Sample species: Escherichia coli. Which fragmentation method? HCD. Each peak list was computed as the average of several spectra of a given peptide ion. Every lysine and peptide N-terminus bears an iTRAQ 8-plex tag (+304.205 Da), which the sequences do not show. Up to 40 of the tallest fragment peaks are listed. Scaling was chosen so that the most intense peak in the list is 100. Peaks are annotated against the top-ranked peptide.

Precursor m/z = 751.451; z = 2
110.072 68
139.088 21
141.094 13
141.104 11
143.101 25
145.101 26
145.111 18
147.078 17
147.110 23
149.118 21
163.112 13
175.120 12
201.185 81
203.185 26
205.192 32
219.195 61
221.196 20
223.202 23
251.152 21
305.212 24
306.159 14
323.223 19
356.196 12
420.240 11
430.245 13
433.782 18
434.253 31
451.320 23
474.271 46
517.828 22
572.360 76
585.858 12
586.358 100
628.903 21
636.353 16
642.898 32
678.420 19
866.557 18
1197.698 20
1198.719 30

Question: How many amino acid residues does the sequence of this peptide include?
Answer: Number of residues: 8.

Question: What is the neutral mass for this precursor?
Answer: From (m/z − 1.00728) × 2 we get 1500.887 Da.

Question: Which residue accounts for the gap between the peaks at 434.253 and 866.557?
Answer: Gap 432.304: lysine (K) with an iTRAQ 8-plex tag, residue mass 432.300.

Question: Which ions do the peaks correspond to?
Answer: 147.078 [y1] | 636.353 [y6] | 434.253 [b1] | 866.557 [b2] | 517.828 [b4^2+] | 586.358 [b5^2+] | 642.898 [b6^2+] | 678.420 [b7^2+] | 306.159 [internal PAH] | 110.072 [imm H] | 305.212 [cleaved tag]

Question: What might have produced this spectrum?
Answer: EKPAHLAQ
ID confidence: almost certain
Close rivals: none

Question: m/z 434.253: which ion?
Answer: mz=434.253; ion=b1; description=the first residue (E), charge 1+

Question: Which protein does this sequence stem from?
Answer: Putative glucose-6-phosphate 1-epimerase (yeaD, P39173), residues 280 to 287.